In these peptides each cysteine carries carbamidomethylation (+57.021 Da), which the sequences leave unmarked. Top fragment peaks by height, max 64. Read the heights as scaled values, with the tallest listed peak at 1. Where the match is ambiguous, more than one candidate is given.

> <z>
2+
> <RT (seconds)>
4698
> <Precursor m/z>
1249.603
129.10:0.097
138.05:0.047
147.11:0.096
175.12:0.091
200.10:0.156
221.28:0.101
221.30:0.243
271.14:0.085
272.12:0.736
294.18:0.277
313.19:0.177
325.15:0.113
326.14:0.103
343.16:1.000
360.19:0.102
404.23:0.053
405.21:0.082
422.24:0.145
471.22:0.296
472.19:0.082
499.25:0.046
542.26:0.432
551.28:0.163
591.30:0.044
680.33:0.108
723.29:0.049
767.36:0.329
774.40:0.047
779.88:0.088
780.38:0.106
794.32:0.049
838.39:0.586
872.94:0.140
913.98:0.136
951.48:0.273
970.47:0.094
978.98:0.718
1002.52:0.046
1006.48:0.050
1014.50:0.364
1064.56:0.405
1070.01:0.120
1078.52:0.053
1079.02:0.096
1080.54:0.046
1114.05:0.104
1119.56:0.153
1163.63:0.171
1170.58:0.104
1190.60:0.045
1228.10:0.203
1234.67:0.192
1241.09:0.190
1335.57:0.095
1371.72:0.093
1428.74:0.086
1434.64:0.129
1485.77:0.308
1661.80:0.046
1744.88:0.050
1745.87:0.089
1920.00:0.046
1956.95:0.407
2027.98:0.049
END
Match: [Carbamyl]-DLAQAPDMQGGHAVLIASEEQFK [99%]
Mods: carbamylation on the N-terminus | Calculated mass: 2497.1907 Da | Matched intensity: 83% | Cleavages seen: 20 of 22 | Source protein: Lethal(2) giant larvae protein homolog 1 (LLGL1, Q15334) | Location: 812-834 | Protein's organism: Homo sapiens | Stretches of unproven order: P6-D7, M8-Q9
Explained peaks:
ion	m/z
b3	343.16
b2	272.12
y18 2+	978.98
y7	838.39
b5	542.26
y18	1956.95
y9	1064.56
y19 2+	1014.50
y6	767.36
y14	1485.77
b4	471.22
y2	294.18
y8	951.48
y11	1234.67
precursor-NH3 2+	1241.09
LAQ internal	313.19
y10	1163.63
y4	551.28
AQ internal	200.10
y3	422.24
y16 2+	872.94
b14	1434.64
y20-NH3 2+	1070.01
b3-H2O	325.15
y5	680.33
y22 2+	1170.58
y21 2+	1114.05
y1-H2O	129.10
y20 2+ isotope	1079.02
y1	147.11
b13	1335.57
y18-NH3 2+	970.47
y12	1371.72
y16 isotope	1745.87
y13	1428.74
AQA internal	271.14
PDMQ internal	472.19
y3-NH3	405.21
y3-H2O	404.23
y20 2+	1078.52
y16	1744.88
y19	2027.98

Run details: Sample organism: Homo sapiens. Recorded for this sample: material: bladder tissue; method: LC-MS/MS, Q Exactive HF. Protease: trypsin. MS2 fragmentation method: HCD.